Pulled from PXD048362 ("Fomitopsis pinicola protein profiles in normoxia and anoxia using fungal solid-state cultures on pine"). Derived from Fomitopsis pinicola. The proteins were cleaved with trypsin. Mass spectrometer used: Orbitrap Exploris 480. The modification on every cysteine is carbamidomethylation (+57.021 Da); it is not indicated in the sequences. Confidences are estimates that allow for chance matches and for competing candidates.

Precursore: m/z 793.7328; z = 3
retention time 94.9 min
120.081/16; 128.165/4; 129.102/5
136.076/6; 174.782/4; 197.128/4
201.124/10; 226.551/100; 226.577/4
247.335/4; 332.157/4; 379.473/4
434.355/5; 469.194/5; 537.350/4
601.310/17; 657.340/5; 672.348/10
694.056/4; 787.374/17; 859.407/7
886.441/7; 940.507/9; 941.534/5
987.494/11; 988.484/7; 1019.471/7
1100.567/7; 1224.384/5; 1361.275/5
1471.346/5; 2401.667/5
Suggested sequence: EVEELGYQAIFLTVDAPASGNR
Posterior probability: 90%
Also possible: n/a
Elemental formula: C105H163N27O36; Precursor error: +0.5 ppm; Explained intensity: 36%; Precursor neutral mass: 2378.177 Da
Peak annotations: 601.31 (y6), 672.35 (y7), 787.37 (y8), 886.44 (y9), 987.49 (y10), 1100.57 (y11), 1019.47 (b9), 469.19 (b4-H2O), 201.12 (a2), 120.08 (imm(F)), 136.08 (imm(Y))